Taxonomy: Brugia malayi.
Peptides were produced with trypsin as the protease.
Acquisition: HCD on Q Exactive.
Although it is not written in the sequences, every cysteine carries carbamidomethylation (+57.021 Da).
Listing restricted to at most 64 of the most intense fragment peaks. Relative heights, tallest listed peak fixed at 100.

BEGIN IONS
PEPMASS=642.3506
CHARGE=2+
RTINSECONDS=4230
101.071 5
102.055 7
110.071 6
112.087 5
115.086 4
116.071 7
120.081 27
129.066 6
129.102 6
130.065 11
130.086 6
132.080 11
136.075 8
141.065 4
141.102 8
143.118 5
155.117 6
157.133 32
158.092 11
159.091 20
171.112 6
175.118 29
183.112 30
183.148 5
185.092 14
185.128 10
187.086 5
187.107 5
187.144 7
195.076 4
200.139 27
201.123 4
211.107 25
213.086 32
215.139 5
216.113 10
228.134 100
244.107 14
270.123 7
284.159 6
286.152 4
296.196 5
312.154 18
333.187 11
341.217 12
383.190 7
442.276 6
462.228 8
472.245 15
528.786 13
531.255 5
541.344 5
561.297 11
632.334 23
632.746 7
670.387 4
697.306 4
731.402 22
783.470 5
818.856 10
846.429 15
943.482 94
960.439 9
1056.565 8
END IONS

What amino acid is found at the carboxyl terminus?
Arginine (R)

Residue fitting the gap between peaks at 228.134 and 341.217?
With a residue mass of 113.084, leucine or isoleucine (L/I) matches the gap of 113.083.

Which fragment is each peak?
y_1 at 175.118, y_3 at 333.187, y_4 at 462.228, y_5 at 561.297, y_6 at 632.334, y_7 at 731.402, y_8 at 846.429, y_9 at 943.482, y_9(2+) at 472.245, y_10 at 1056.565, y_10(2+) at 528.786, b_2 at 228.134, b_3 at 341.217, y_1-NH3 at 158.092, b_2-NH3 at 211.107, a_2 at 200.139, internal-VA-CO at 143.118, internal-VA at 171.112, internal-PD-CO at 185.092, internal-PD at 213.086, internal-PDV at 312.154, internal-PDVA at 383.190, E immonium at 102.055, R-NH3 immonium at 112.087

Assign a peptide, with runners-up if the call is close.
LNLPDVAVESAR
Estimated probability: 99%

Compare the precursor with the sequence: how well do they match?
theoretical_mz=642.3513; error=-1.1 ppm.

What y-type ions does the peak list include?
y1, y3, y4, y5, y6, y7, y8, y9 and y10.